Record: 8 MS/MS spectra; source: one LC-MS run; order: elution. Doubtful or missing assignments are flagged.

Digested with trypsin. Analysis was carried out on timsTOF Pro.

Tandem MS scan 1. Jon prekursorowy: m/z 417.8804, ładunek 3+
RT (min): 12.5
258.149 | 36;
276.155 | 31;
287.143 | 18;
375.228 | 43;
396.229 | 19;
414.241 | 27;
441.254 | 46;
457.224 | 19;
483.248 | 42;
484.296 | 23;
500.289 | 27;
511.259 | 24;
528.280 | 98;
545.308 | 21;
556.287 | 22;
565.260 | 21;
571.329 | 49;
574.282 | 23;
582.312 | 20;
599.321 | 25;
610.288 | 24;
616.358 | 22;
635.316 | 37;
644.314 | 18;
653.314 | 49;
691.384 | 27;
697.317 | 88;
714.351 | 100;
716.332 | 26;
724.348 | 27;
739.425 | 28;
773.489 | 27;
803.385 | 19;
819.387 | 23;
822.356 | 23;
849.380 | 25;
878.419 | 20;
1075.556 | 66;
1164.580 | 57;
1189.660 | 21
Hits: {"SARVNADYVEK": "confident"}
Mods: none | Formula: C53H86N16O19 | Mass error: -4.9 ppm | Matched intensity: 64% | Cleavages seen: 7 of 10 | Measured neutral mass: 1250.619 Da | Order not fixed by the main ion series: A2-V4, E10-K11
Peak assignments:
y2: 276.155
y3: 375.228
y5: 653.314
y6: 724.348
y10: 1164.580
b4: 414.241
b5: 528.280
b6: 599.321
b7: 714.351
y2-H2O: 258.149
y5-H2O: 635.316
y9-H2O: 1075.556
y10-NH3^2+: 574.282
b4-H2O: 396.229
b5-NH3: 511.259
b7-NH3: 697.317
a5: 500.289
a6: 571.329
ARVN internal: 441.254

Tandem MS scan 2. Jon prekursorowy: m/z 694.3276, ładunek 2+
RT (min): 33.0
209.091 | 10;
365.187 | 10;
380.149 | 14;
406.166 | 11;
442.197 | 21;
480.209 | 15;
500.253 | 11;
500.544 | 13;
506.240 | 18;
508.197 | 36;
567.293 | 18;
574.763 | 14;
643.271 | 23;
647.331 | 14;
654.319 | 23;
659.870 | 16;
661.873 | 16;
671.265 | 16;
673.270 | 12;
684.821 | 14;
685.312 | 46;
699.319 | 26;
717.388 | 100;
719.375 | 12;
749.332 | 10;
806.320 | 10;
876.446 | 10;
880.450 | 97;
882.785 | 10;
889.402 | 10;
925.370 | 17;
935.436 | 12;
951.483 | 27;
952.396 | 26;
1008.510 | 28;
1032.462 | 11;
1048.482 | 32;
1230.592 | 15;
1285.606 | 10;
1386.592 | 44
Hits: {"YDTGAYPISSGTR": "probable"}
Mods: none | Formula: C60H90N16O22 | Mass error: -0.7 ppm | Matched intensity: 40% | Cleavages seen: 4 of 12 | Measured neutral mass: 1386.641 Da | Order not fixed by the main ion series: Y1-T3, P7-R13
Peak assignments:
y7: 717.388
y8: 880.450
y9: 951.483
y10: 1008.510
b3: 380.149
b5: 508.197
b6: 671.265
a5: 480.209
a6: 643.271

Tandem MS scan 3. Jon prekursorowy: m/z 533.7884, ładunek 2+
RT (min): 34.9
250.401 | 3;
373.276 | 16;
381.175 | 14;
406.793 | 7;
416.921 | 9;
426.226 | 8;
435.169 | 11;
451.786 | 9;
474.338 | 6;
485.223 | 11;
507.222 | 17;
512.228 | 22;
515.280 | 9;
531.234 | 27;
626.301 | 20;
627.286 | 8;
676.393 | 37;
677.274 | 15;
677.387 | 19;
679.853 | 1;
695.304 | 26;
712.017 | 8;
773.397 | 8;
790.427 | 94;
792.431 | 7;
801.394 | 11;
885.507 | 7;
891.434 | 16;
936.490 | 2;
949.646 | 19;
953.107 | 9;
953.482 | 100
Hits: {"IYNSDTILK": "confident"}
Mods: none | Formula: C48H79N11O16 | Mass error: -7.8 ppm | Matched intensity: 48% | Cleavages seen: 5 of 8 | Measured neutral mass: 1065.562 Da | Order not fixed by the main ion series: S4-D5, I7-K9
Peak assignments:
y3: 373.276
y4: 474.338
y6: 676.393
y7: 790.427
y8: 953.482
y7-NH3: 773.397
b6-NH3: 677.274

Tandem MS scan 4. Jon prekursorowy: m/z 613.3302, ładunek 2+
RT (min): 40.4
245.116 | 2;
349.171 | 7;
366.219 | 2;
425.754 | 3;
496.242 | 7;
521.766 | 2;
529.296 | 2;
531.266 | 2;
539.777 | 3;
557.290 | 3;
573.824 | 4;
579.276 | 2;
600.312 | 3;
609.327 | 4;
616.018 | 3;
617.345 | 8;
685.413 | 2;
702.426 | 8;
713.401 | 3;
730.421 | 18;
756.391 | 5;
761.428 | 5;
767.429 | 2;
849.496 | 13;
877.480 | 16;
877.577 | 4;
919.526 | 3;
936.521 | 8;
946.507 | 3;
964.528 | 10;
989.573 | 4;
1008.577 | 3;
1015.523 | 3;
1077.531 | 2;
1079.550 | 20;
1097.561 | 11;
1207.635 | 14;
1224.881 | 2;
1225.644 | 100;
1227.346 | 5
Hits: {"LAREFIFSDK": "confident"}
Mods: none | Formula: C57H88N14O16 | Mass error: -3.6 ppm | Matched intensity: 40% | Cleavages seen: 6 of 9 | Measured neutral mass: 1224.646 Da | Order not fixed by the main ion series: L1-E4
Peak assignments:
y3: 349.171
y4: 496.242
y5: 609.327
y6: 756.391
b5: 617.345
b6: 730.421
b7: 877.480
b8: 964.528
b9: 1079.550
y2-NH3: 245.116
b5-NH3: 600.312
b6-NH3: 713.401
b8-H2O: 946.507
b9-H2O^2+: 531.266
a6: 702.426
a7: 849.496

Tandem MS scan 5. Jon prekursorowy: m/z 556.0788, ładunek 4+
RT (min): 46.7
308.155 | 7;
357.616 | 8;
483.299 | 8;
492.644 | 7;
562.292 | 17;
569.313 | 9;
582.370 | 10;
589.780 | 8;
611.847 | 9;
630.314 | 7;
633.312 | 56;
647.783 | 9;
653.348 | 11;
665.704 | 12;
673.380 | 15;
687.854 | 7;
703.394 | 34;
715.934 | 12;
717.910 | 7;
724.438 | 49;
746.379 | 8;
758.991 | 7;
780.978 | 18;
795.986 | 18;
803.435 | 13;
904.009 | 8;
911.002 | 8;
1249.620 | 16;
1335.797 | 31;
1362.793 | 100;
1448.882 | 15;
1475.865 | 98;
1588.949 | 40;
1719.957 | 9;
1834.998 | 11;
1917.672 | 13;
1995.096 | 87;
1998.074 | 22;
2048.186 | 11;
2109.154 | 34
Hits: {"LIVAVGRRPQTNGLLAGDSGVK": "likely"}
Measured neutral mass: 2220.286 Da
Peak assignments:
y7: 633.312
y20: 1995.096
y20^3+: 665.704
y21^3+: 703.394
b13: 1362.793
b14: 1475.865
b15: 1588.949
y7-H2O^2+: 308.155
y18-H2O^2+: 904.009
b13-NH3^2+: 673.380

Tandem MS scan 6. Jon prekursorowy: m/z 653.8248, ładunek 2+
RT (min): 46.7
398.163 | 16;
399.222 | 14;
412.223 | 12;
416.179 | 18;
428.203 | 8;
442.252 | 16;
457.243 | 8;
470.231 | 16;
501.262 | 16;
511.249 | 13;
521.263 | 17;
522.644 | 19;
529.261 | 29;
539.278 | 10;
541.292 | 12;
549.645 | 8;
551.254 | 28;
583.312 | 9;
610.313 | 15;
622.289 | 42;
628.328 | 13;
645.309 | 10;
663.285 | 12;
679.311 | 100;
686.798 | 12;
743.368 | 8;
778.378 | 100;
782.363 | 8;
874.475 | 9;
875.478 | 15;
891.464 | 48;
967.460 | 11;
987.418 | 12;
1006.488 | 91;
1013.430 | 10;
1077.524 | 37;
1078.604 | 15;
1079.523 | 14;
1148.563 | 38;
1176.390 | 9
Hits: {"SAAADLVGADNFR": "confident"}
Mods: none | Formula: C55H87N17O20 | Mass error: +2.8 ppm | Matched intensity: 70% | Cleavages seen: 9 of 12 | Measured neutral mass: 1305.635 Da | Order not fixed by the main ion series: D10-R13
Peak assignments:
y4: 551.254
y5: 622.289
y6: 679.311
y7: 778.378
y8: 891.464
y9: 1006.488
y10: 1077.524
y11: 1148.563
y12^2+: 610.313
b5: 416.179
b6: 529.261
b7: 628.328
b5-H2O: 398.163
b6-H2O: 511.249
a6: 501.262
prec-NH3^2+: 645.309
ADLV internal: 399.222

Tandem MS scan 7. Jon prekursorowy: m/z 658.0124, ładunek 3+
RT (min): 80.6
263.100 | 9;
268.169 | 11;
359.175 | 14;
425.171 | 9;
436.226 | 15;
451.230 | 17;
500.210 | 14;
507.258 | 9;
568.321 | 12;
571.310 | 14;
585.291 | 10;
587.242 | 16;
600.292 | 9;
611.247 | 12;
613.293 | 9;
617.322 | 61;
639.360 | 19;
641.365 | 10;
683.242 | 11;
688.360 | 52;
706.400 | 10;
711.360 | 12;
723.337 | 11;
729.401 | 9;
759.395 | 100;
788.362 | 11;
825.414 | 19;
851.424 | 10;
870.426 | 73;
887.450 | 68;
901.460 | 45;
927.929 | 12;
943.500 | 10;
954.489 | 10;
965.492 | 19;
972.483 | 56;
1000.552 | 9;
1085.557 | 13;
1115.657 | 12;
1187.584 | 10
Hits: {"GHFLIAFDALQAAGDGQLK": "probable"}
Mods: none | Formula: C90H138N24O26 | Mass error: -3.1 ppm | Matched intensity: 66% | Cleavages seen: 8 of 18 | Measured neutral mass: 1971.015 Da | Order not fixed by the main ion series: G1-I5, F7-D8, G14-K19
Peak assignments:
y6: 617.322
y7: 688.360
y8: 759.395
y9: 887.450
y10: 1000.552
b5: 568.321
b6: 639.360
b8: 901.460
b8^2+: 451.230
b9: 972.483
b10: 1085.557
y6-NH3: 600.292
y9-NH3: 870.426
y12-NH3^2+: 585.291
b9-H2O: 954.489
FD internal: 263.100

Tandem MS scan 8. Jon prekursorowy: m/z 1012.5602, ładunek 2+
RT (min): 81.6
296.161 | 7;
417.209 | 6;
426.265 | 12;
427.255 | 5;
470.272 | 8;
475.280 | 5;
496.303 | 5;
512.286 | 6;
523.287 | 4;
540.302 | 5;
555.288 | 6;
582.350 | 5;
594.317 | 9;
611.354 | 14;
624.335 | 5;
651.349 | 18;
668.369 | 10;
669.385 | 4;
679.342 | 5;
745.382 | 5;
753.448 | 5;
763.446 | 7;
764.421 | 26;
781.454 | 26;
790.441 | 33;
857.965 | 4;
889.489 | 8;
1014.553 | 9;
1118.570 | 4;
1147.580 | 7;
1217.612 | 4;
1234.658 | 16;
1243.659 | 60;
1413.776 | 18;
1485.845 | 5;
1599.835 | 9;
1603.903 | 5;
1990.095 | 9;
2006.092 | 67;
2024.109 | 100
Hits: {"QALINAGLPQEVPAFTLNK": "probable"}
Mods: none | Formula: C92H150N24O27 | Mass error: -2.2 ppm | Matched intensity: 67% | Cleavages seen: 7 of 18 | Measured neutral mass: 2023.106 Da | Order not fixed by the main ion series: Q1-I4, P9-V12, P13-F15, T16-K19
Peak assignments:
y4: 475.280
y7: 790.441
y11: 1243.659
y13: 1413.776
b4: 426.265
b5: 540.302
b6: 611.354
b7: 668.369
b8: 781.454
b12: 1234.658
b3-NH3: 296.161
b5-NH3: 523.287
b6-NH3: 594.317
b7-NH3: 651.349
b8-H2O: 763.446
b8-NH3: 764.421
b11-NH3: 1118.570
prec: 2024.109
PAFT internal: 417.209